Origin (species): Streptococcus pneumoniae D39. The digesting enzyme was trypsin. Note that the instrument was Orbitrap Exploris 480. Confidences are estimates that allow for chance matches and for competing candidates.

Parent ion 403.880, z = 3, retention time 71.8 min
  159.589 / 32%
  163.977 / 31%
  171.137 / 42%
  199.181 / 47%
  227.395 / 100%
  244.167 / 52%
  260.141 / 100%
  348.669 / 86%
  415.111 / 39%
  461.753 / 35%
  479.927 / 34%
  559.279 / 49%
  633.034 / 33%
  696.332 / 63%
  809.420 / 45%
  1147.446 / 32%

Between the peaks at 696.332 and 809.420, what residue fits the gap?
The residue matching the gap of 113.088 is leucine or isoleucine (L/I), residue mass 113.084.

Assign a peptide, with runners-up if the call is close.
TWLLHEDAPK (confidence 99%)

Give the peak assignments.
y(2) at 244.17 | a(2) at 260.14 | y(6)²⁺ at 348.67 | y(8)²⁺ at 461.75 | y(5) at 559.28 | y(6) at 696.33 | y(7) at 809.42